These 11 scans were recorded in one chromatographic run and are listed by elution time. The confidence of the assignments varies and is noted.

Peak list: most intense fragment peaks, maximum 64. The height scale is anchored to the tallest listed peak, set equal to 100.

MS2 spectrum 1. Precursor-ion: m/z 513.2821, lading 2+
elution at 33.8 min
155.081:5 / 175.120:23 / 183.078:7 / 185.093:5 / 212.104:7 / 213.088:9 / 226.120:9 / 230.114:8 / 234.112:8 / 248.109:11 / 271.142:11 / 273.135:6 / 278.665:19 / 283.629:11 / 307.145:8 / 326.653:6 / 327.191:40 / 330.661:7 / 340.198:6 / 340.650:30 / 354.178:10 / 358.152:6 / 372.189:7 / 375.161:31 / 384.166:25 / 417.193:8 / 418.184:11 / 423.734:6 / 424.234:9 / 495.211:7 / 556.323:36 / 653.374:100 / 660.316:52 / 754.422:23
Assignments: int(PG) 155.081, y1 175.120, int(PGG) 212.104, int(QT) 230.114, b3 271.142, y6++ 278.665, y7++ 327.191, b4-H2O 354.178, b4 372.189, y6 556.323, y7 653.374, y8 754.422
Top candidate: AAQTPPGGAVR selected as M+1 - 80%

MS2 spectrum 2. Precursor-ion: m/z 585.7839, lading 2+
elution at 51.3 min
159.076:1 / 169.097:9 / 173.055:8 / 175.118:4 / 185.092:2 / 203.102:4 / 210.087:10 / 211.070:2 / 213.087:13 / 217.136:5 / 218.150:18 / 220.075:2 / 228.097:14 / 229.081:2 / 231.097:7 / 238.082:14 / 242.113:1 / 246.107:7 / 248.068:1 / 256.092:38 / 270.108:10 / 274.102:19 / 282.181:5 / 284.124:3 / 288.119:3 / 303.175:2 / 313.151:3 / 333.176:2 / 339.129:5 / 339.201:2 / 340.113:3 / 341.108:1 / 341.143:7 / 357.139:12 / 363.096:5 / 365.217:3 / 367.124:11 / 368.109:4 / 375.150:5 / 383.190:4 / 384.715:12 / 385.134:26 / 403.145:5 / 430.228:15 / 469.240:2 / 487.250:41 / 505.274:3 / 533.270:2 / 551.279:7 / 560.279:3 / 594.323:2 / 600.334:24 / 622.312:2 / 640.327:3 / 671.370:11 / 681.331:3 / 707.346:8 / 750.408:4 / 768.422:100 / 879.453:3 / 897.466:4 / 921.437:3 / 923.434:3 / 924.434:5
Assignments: int(GT) 159.076, int(PA) 169.097, b2 173.055, int(PD-CO) 185.092, int(TE-CO) 203.102, int(PD) 213.087, y2 218.150, int(TE) 231.097, a3 246.107, b3-H2O 256.092, int(GPD) 270.108, b3 274.102, int(PAL) 282.181, int(PDA) 284.124, int(GTE) 288.119, y3 333.176, int(PALG) 339.201, int(GPDA) 341.143, a4 375.150, int(LGPD) 383.190, y8++ 384.715, b4-H2O 385.134, b4 403.145, y4 430.228, y5-H2O 469.240, y5 487.250, int(PALGPD) 551.279, y6 600.334, y7 671.370, y8-H2O 750.408, y8 768.422, y9-H2O 879.453, y9 897.466
Top candidate: N[+0.9840]GTEPALGPDAK - 98%
Chemical formula: C49H79N13O20 | Source protein: S-adenosylmethionine synthase (metK, Q5LLL2) | Organism: Ruegeria pomeroyi | Order not fixed by the main ion series: N1-G2, A11-K12

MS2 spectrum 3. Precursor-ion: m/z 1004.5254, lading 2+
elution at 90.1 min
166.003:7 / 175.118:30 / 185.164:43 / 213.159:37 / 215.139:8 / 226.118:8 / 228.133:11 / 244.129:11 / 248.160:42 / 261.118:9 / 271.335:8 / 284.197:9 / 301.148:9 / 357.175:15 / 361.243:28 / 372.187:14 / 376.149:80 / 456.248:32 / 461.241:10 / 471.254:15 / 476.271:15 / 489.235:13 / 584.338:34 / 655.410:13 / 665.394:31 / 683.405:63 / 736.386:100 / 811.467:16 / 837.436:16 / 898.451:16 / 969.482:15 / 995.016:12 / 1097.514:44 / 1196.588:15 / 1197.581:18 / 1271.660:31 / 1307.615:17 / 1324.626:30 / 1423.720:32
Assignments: a2 185.164, b2 213.159, int(LT) 215.139, int(VQ) 228.133, int(DK) 244.129, y2 248.160, b3 284.197, int(GDK) 301.148, int(QVE) 357.175, y3 361.243, int(AGDK) 372.187, int(PYD) 376.149, b5 456.248, int(DKVQ) 471.254, y4 476.271, int(PYDL) 489.235, b6 584.338, a7 655.410, b7-H2O 665.394, b7 683.405, y6 736.386, b8 811.467, y7 837.436, prec-H2O++ 995.016, y9 1097.514, y10 1196.588, y10 13C 1197.581, b12 1271.660, y11-NH3 1307.615, y11 1324.626, y12 1423.720
Top candidate: VLAGDKVQVEMTPYDLTK selected as M+1 - 99%
Chemical formula: C89H147N21O29S | Source protein: Translation initiation factor IF-1 (infA, Q5LLF0) | Organism: Ruegeria pomeroyi | Order not fixed by the main ion series: V1-L2, G4-D5, E10-M11, P13-Y14, T17-K18

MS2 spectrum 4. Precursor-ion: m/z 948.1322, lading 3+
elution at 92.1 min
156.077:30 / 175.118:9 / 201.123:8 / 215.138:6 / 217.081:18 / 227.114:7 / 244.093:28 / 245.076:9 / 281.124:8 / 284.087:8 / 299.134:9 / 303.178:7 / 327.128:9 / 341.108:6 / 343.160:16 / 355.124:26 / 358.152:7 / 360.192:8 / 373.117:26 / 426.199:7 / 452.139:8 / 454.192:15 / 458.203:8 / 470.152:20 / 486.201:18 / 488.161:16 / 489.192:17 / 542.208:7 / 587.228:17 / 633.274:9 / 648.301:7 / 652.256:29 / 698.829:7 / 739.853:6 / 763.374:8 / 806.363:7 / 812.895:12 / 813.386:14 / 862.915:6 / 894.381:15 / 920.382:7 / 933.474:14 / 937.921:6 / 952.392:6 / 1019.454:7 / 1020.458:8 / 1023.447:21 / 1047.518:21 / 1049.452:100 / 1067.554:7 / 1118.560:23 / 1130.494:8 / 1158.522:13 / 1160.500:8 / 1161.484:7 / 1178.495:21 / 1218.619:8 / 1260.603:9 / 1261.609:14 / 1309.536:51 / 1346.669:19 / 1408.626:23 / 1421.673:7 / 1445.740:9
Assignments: y1 175.118, b2 215.138, y3 303.178, b3-H2O 360.192, b11++ 648.301, b12++ 698.829, b13-NH3++ 739.853, y7 763.374, b14++ 812.895, y9 933.474, y10 1047.518, y11 1118.560, b10 1158.522, b23-NH3++ 1261.609, y13 1346.669, y14 1445.740
Top candidate: ITYIEHN[+0.9840]GTQHTVEVANGLTVMEGAR selected as M+1 - 85%
Chemical formula: C121H193N35O42S | Source protein: Iron-sulfur cluster-binding protein (SPO1348, Q5LTR5) | Organism: Ruegeria pomeroyi | Order not fixed by the main ion series: I1-T2, Y3-Q10, G18-L19, T20-E23, G24-A25

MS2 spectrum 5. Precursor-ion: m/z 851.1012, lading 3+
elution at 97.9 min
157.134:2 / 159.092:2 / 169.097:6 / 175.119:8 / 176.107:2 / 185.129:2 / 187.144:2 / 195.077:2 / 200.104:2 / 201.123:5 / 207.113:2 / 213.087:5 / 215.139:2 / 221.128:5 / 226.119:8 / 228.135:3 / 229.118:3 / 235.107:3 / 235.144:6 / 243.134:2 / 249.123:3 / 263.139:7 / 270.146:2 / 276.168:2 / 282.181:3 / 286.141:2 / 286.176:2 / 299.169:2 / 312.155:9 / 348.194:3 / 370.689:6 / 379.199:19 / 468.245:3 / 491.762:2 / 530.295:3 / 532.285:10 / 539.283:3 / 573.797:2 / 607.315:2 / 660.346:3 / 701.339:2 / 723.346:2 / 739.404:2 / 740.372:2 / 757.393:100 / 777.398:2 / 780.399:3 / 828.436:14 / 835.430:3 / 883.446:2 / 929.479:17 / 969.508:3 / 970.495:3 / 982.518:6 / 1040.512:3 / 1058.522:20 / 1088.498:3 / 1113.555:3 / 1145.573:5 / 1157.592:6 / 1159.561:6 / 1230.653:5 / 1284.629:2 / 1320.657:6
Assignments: int(AL-CO) 157.134, int(PA) 169.097, y1 175.119, int(AL) 185.129, int(GAA) 200.104, int(TV) 201.123, a2 221.128, int(PQ) 226.119, int(VE) 229.118, int(VY-CO) 235.144, b2 249.123, int(VY) 263.139, int(TPA) 270.146, y2 276.168, int(PAL) 282.181, y8-NH3++ 370.689, y8++ 379.199, int(PALGE) 468.245, b5 530.295, y6 532.285, int(PALGEA) 539.283, y7 660.346, y8-NH3 740.372, y8 757.393, y9 828.436, y10 929.479, b10-H2O 969.508, y11-H2O 1040.512, y11 1058.522, b12-H2O 1113.555, y12 1157.592, b13 1230.653, y13 1320.657
Top candidate: FTPALGEATVSGVYVETAPQGGAATR selected as M+1 - 90%
Chemical formula: C112H176N30O38 | Source protein: Ser/Thr protein phosphatase family protein (SPO2953, Q5LP95) | Organism: Ruegeria pomeroyi | Order not fixed by the main ion series: F1-T2, P3-L5, G6-V13, G21-A24

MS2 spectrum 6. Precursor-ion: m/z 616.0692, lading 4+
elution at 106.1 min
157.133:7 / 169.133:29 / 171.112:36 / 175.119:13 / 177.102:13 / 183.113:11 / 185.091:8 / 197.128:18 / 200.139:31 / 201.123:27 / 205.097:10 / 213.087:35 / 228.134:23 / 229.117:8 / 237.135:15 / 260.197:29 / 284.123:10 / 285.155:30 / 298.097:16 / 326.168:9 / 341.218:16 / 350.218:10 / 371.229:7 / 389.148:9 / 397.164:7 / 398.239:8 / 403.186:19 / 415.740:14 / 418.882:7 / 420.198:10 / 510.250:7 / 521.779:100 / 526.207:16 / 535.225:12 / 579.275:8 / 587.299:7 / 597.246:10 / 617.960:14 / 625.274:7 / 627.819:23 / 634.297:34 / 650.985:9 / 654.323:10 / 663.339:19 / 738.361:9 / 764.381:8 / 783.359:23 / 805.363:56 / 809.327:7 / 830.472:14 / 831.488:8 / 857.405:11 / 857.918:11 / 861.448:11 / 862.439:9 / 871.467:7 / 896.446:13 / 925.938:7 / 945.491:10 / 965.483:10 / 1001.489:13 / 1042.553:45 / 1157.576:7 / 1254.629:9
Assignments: b2 171.112, y2 260.197, int(DAP) 284.123, b3 285.155, int(LNL) 341.218, int(LVH) 350.218, y3-H2O 371.229, int(C[+57.0215]LD) 389.148, int(VHC[+57.0215]) 397.164, b4 398.239, y7++ 415.740, y11+++ 418.882, int(LVHC[+57.0215]) 510.250, y9++ 521.779, int(HC[+57.0215]LD) 526.207, y11++ 627.819, int(PDAVRD) 654.323, y12++ 663.339, y7 830.472, y15++ 857.405, y16++ 925.938, y8 945.491, y9 1042.553, y10 1157.576, y11 1254.629
Top candidate: GLNLLVHC[+57.0215]LDAPDPDAVRDEIK selected as M+1 - 99%
Chemical formula: C106H174N30O35S | Source protein: PH adaption potassium efflux system protein PhaE (phaE, Q5LPF2) | Organism: Ruegeria pomeroyi | Order not fixed by the main ion series: G1-L2, L5-V6, C8-D10, A16-E20, I21-K22

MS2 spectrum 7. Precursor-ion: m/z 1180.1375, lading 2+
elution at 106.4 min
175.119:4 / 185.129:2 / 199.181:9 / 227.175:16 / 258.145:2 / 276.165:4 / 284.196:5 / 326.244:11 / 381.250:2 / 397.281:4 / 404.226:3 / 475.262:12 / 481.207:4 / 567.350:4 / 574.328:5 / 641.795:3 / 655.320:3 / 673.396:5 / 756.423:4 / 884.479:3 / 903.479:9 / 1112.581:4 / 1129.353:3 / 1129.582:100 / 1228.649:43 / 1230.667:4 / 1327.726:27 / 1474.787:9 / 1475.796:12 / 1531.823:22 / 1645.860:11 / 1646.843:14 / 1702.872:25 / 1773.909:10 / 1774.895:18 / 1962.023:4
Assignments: y1 175.119, a2 199.181, b2 227.175, int(VAS) 258.145, y2 276.165, int(LVA) 284.196, b3 326.244, b4 397.281, y3 404.226, y4 475.262, b6-H2O 567.350, y5 574.328, y6 673.396, b10 884.479, y8 903.479, y10 1129.582, y11 1228.649, y12 1327.726, y13 1474.787, y13 13C 1475.796, y14 1531.823, y15 1645.860, y16 1702.872, y17 1773.909
Top candidate: LLVASTAGNGFVVPETEVVAQTR selected as M+1 - 99%
Chemical formula: C104H172N28O34 | Source protein: DNA topoisomerase 4 subunit A (parC, Q5LVH5) | Organism: Ruegeria pomeroyi | Order not fixed by the main ion series: S5-T6, P14-E15, T16-E17

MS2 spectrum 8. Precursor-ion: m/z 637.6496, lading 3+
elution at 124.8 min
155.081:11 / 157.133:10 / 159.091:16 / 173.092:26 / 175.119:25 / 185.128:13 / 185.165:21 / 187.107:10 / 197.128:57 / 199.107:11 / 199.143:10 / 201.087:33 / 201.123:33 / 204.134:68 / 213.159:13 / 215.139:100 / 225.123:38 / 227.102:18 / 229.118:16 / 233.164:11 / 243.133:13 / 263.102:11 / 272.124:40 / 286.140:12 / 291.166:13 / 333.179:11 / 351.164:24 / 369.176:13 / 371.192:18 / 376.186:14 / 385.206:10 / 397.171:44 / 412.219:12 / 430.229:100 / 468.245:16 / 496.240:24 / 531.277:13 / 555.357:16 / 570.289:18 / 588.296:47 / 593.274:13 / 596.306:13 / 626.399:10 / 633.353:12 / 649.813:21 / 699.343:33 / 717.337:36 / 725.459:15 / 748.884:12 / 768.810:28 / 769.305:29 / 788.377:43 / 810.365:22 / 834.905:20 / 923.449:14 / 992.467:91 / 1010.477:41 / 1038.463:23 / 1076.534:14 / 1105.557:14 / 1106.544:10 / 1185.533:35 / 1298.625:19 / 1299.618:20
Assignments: int(IA-CO) 157.133, int(IA) 185.128, int(VL-CO) 185.165, y2-NH3 187.107, int(TP) 199.107, int(VV) 199.143, int(DI-CO) 201.123, y2 204.134, int(VL) 213.159, a2 215.139, b2-H2O 225.123, int(PE) 227.102, int(DI) 229.118, b2 243.133, int(FD) 263.102, int(GDV) 272.124, y6-NH3++ 286.140, y3 333.179, int(GDVV) 371.192, int(LFD) 376.186, int(LGDV) 385.206, b4-H2O 397.171, y4-H2O 412.219, y4 430.229, b5-H2O 496.240, y5 531.277, y6-H2O 570.289, y6 588.296, y11++ 593.274, y12++ 649.813, y13++ 699.343, y14++ 748.884, y8 810.365, y16++ 834.905, y9 923.449, y10 1038.463, y11 1185.533, y12 1298.625, y12 13C 1299.618
Top candidate: ELGDVVLFDIAEGTPEGK plus a sodium ion in place of a proton (+21.982 Da), site not determined - 90%
Source protein: Malate dehydrogenase (mdh, Q5LXE1) | Organism: Ruegeria pomeroyi

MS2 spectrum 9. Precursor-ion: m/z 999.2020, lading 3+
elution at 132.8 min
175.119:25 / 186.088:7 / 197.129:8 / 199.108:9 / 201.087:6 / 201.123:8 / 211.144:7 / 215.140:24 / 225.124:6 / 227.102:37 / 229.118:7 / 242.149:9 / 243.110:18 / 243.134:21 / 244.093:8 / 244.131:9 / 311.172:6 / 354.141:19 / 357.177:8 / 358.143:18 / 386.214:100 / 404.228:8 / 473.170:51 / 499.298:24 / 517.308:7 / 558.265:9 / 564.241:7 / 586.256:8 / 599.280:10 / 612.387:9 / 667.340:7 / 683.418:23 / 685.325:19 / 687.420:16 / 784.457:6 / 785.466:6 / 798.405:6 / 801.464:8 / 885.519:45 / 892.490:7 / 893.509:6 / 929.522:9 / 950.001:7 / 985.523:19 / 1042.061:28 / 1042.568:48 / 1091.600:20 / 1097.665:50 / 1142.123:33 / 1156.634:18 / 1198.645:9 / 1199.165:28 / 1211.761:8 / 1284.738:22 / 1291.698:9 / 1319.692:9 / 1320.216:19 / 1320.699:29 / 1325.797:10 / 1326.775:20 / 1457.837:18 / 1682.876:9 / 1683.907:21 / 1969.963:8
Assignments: y1 175.119, a2 201.123, b2 229.118, int(QGG) 243.110, b3 357.177, y4-H2O 386.214, y4 404.228, y5-H2O 499.298, y5 517.308, b6 599.280, y6-H2O 612.387, y7 687.420, y8 801.464, y17++ 892.490, y9 929.522, y18++ 950.001, y19++ 985.523, y20++ 1042.061, y20++ 13C 1042.568, y21++ 1091.600, y22++ 1142.123, y11 1156.634, y23++ 1198.645, y12 1284.738
Top candidate: IDQGGQITVLADAAELDKNLQNGLLTGAR selected as M+1 - 98%
Chemical formula: C127H216N38O45 | Source protein: LPS-assembly protein LptD (lptD, Q5LQN3) | Organism: Ruegeria pomeroyi | Order not fixed by the main ion series: I1-D2, G4-Q6, A13-D17, N19-L20, G23-L24, T26-A28

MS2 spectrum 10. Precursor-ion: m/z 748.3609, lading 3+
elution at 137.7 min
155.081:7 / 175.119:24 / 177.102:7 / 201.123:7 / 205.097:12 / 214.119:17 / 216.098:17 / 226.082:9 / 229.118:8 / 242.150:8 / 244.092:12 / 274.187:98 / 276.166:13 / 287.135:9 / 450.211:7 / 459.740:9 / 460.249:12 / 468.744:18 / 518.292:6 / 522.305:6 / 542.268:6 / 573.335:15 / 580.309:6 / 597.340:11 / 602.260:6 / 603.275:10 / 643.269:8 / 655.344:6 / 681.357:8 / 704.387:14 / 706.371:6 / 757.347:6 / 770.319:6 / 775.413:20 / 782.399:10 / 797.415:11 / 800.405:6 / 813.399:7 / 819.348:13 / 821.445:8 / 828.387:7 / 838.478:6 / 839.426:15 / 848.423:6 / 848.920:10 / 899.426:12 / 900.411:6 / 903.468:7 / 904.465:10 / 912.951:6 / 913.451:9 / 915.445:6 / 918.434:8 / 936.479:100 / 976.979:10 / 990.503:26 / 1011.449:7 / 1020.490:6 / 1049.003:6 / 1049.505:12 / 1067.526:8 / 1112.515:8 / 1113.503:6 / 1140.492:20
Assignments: y1 175.119, a2 177.102, b2 205.097, int(SGA) 216.098, y2 274.187, int(SQA) 287.135, y4 460.249, y5 573.335, b7-NH3 602.260, y7 775.413, y15++ 848.423, y15++ 13C 848.920, y8 903.468, y9 990.503, b10 1011.449, b11 1140.492
Top candidate: FGSGAQAELQEISQAMLADVR with a sodium ion in place of a proton (+21.982 Da) (unlocalised) - 90%
Source protein: Tellurite resistance protein (SPO2986, Q5LP64) | Organism: Ruegeria pomeroyi

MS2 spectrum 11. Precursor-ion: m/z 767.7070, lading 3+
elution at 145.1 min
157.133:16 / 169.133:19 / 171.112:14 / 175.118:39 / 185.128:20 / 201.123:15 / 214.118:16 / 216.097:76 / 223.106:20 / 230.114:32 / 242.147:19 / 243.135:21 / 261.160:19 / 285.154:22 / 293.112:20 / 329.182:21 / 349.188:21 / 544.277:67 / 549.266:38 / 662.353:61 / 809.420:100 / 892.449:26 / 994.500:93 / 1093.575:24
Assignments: int(AV) 171.112, int(VN) 214.118, b2 216.097, int(QT) 230.114, int(IE) 243.135, int(FI) 261.160, int(AVN) 285.154, int(YE) 293.112, int(TQV) 329.182, y3 349.188, b5 544.277, y5 549.266, y6 662.353, y7 809.420, y9 994.500, y10 1093.575
Top candidate: SQTQVVSYEDAVNAFIEACVK - 90%
Chemical formula: C100H157N25O35S | Source protein: Lipoprotein (SPO0346a, V5UYD5) | Organism: Ruegeria pomeroyi | Order not fixed by the main ion series: S1-Q2, T3-V5, V6-A11, N13-A14, E17-A18, C19-K21

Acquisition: Species in the dataset: Alteromonas macleodii and Ruegeria pomeroyi DSS-3. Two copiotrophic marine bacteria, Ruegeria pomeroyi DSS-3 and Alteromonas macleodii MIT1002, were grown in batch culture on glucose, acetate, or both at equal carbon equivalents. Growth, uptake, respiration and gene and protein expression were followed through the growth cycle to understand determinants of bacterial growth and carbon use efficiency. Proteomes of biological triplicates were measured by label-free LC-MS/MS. Sample details: strain: DSS-3; material: cells; medium: acetate. Proteins were digested with trypsin. Measurements were performed with Orbitrap Fusion as the instrument.